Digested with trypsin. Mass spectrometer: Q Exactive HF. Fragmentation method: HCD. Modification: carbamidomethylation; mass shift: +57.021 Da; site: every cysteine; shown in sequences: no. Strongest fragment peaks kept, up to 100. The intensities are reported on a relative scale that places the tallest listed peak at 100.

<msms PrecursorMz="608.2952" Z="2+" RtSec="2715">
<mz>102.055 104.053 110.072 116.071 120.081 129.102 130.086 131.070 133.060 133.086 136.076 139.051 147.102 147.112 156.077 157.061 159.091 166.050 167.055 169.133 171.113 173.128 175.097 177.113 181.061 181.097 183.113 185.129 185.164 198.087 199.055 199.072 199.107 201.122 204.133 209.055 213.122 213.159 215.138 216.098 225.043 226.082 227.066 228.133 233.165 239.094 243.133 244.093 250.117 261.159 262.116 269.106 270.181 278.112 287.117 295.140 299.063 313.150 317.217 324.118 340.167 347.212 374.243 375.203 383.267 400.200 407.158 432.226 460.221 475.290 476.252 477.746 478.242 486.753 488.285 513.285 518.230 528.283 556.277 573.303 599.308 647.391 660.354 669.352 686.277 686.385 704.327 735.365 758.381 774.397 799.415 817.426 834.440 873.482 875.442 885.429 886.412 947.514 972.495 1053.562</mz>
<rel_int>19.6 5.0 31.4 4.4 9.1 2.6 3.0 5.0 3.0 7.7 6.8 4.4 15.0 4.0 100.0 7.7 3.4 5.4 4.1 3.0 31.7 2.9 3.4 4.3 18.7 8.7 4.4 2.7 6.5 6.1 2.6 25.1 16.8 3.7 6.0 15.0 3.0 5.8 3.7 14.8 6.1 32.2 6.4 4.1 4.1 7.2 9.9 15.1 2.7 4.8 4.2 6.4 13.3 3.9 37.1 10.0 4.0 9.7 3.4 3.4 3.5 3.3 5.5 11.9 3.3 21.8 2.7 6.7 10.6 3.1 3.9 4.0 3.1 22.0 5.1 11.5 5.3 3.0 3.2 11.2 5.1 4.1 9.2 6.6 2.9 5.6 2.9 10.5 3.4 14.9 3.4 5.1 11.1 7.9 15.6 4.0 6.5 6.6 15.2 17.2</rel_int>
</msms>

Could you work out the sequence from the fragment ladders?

For the precursor at m/z 608.2952 in charge state 2+, the neutral mass is 1214.576 Da.

Here is the y series, read from the C-terminus and starting from water plus a proton (19.018):
y1 156.077: +137.059 = H
y2 287.117: +131.040 = M
y3 400.200: +113.083 = L/I
y4 513.285: +113.085 = L/I
y5 660.354: +147.069 = F
y6 774.397: +114.043 = N
y7 875.442: +101.045 = T
y8 972.495: +97.053 = P
How far from the last y ion to MH+? 243.09 = possibly D + Q, or E + N, or G + W

These singly charged ions give only part of the sequence: <243.09>PTNFLLMH. Leu and Ile weigh the same, so both are written L.

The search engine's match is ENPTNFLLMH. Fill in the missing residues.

243.09 = EN (calculated 243.086)
Whole peptide: calculated 1214.575 Da, measured 1214.576.

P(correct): 99%
Matched peaks: 156.077 [y(1) +H], 287.117 [y(2) +M], 400.200 [y(3) +L], 513.285 [y(4) +L], 660.354 [y(5) +F], 774.397 [y(6) +N], 875.442 [y(7) +T], 972.495 [y(8) +P], 486.753 [y(8)++], 244.093 [b(2) +EN], 269.106 [y(2)-H2O], 477.746 [y(8)-H2O++], 478.242 [y(8)-NH3++], 226.082 [b(2)-H2O], 227.066 [b(2)-NH3], 324.118 [b(3)-NH3], 686.277 [b(6)-NH3], 102.055 [a(1)], 216.098 [a(2)], 313.150 [a(3)], 171.113 [PT-CO internal], 181.097 [PT-H2O internal], 199.107 [PT internal], 233.165 [FL-CO internal], 261.159 [FL internal], 262.116 [NF internal], 374.243 [FLL internal], 375.203 [NFL internal], 460.221 [PTNF internal], 476.252 [TNFL internal], 488.285 [NFLL internal], 573.303 [PTNFL internal], 686.385 [PTNFLL internal], 104.053 [immonium M], 110.072 [immonium H], 120.081 [immonium F]